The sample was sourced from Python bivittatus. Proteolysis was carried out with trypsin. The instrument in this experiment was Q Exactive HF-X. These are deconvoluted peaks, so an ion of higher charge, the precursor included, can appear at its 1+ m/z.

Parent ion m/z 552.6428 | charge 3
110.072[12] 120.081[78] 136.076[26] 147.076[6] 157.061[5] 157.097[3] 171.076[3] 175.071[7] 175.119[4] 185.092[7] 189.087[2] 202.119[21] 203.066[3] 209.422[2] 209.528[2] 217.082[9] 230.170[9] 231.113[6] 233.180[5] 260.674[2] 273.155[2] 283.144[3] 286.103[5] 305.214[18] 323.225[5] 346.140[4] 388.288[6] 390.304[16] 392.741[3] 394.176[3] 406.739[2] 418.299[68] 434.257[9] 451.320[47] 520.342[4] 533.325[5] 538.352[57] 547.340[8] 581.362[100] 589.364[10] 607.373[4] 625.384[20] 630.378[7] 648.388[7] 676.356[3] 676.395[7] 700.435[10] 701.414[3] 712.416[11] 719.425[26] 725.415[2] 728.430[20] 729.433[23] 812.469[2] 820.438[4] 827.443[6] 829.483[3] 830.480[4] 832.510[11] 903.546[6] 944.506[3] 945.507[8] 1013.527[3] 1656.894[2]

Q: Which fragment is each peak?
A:
* 581.362 = b2
* 120.081 = immonium F
* 418.299 = b1
* 538.352 = y2
* 451.320 = y1
* 136.076 = immonium Y
* 728.430 = b3
* 625.384 = y3
* 305.214 = cleaved tag
* 390.304 = a1
* 712.416 = y4
* 700.435 = a3
* 217.082 = int(TD)
* 175.071 = int(SS)
* 147.076 = int(SS-CO)
* 827.443 = y5
* 157.061 = int(SS-H2O)
* 607.373 = y3-H2O
* 520.342 = y2-H2O
* 944.506 = b5
* 203.066 = int(DS)
* 829.483 = b4
* 1013.527 = b6-H2O
* 189.087 = int(TD-CO)
* 260.674 = y2-H2O^2+

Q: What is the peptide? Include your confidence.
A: (tmtpro)-IYFTDSSSK(tmtpro) - very high, 99%

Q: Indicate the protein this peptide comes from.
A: Adipocyte plasma membrane-associated protein (LOC103058143, A0A9F2KW42), residues 8 to 16.

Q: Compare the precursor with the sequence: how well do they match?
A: The error is +0.1 ppm relative to the theoretical m/z of 552.6427.